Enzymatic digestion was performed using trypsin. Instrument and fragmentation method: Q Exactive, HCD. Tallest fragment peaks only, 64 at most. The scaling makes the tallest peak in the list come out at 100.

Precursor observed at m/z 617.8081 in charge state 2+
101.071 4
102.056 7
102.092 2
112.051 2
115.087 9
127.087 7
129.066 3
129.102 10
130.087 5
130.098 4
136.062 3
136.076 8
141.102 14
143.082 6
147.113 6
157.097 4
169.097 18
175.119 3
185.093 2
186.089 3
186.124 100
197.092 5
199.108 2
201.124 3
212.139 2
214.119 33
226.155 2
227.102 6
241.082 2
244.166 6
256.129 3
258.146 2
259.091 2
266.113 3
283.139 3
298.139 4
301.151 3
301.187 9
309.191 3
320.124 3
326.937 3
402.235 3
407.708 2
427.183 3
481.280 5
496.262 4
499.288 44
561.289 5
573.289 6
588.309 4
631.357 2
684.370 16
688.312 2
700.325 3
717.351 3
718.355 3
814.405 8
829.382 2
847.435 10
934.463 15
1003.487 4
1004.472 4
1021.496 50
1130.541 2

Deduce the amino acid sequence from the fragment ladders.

The precursor appears at m/z 617.8081 with charge 2+; its neutral mass is 1233.602 Da.

The y series goes from the C-terminus, and its starting value is water plus a proton (19.018):
y1 147.113: +128.095 = K
y2 244.166: +97.053 = P
y3 301.187: +57.021 = G
y4 402.235: +101.048 = T
y5 499.288: +97.053 = P
y7 684.370: +185.082 = a gap that fits A + N, or G + Q (order open)
y8 847.435: +163.065 = Y
y9 934.463: +87.028 = S
y10 1021.496: +87.033 = S
Beyond the last y ion, up to the whole peptide (MH+): 213.11 = a gap that fits G + R, or N + V (order open)

Reading from the N-terminal end, the b series starts at a proton (1.007):
b2 214.119: +213.112 = a gap that fits G + R, or N + V (order open)
b3 301.151: +87.032 = S

Combined: {213.112}SSY{185.082}PTGPK. These steps give only the mass of each gap.

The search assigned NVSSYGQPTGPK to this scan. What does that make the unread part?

NV accounts for the 213.112 gap (calc. 213.111).
GQ accounts for the 185.082 gap (calc. 185.080).
Total: 1233.599 Da calculated, 1233.602 Da from the precursor.

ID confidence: 99%
Peak annotations: 147.113 y1 | 244.166 y2 | 301.187 y3 | 402.235 y4 | 499.288 y5 | 684.370 y7 | 847.435 y8 | 934.463 y9 | 1021.496 y10 | 214.119 b2 | 301.151 b3 | 129.102 y1-H2O | 130.087 y1-NH3 | 226.155 y2-H2O | 481.280 y5-H2O | 1003.487 y10-H2O | 1004.472 y10-NH3 | 197.092 b2-NH3 | 283.139 b3-H2O | 186.124 a2 | 186.089 internal GQ | 199.108 internal PT | 256.129 internal PTG | 101.071 imm. Q | 136.076 imm. Y